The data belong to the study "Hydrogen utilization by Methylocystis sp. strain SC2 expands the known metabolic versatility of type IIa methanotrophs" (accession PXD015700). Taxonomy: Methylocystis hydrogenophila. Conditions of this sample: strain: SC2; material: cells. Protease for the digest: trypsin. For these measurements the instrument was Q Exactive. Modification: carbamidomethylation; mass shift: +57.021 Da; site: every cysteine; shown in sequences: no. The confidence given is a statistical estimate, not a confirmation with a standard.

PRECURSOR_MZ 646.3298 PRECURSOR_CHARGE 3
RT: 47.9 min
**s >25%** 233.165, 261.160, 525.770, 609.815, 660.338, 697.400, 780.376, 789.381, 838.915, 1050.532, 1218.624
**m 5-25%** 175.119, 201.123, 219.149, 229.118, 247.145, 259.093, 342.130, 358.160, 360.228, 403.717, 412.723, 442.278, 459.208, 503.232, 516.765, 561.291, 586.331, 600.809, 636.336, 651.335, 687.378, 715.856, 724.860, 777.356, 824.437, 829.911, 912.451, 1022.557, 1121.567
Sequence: IFVEETPAPEHTGSPAVR 99%
PTMs: none
Molecular formula: C86H133N23O28
Calculated monoisotopic mass: 1935.9690 Da
Intensity explained: 91%
Backbone bonds with an ion: 13 of 17
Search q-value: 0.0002
From protein: ABC transporter protein (EHO51_13595, A0A3G8MA50)
Neutral mass: 1935.968 Da
Order not fixed by the main ion series: P9-E10, G13-S14, P15-V17
Marked peaks: 175.119 [y_1 +R], 442.278 [y_4 +PAV], 586.331 [y_6 +GS], 687.378 [y_7 +T], 824.437 [y_8 +H], 412.723 [y_8^2], 1050.532 [y_10 +PE], 525.770 [y_10^2], 1121.567 [y_11 +A], 561.291 [y_11^2], 1218.624 [y_12 +P], 609.815 [y_12^2], 660.338 [y_13^2 +T], 724.860 [y_14^2 +E], 789.381 [y_15^2 +E], 838.915 [y_16^2 +V], 912.451 [y_17^2 +F], 261.160 [b_2 +IF], 360.228 [b_3 +V], 403.717 [y_8-H2O^2], 516.765 [y_10-H2O^2], 600.809 [y_12-H2O^2], 651.335 [y_13-H2O^2], 715.856 [y_14-H2O^2], 780.376 [y_15-H2O^2], 829.911 [y_16-H2O^2], 233.165 [a_2], 201.123 [VE-CO internal], 219.149 [FV-CO internal], 229.118 [VE internal], 247.145 [FV internal], 259.093 [EE internal], 358.160 [VEE internal], 459.208 [VEET internal]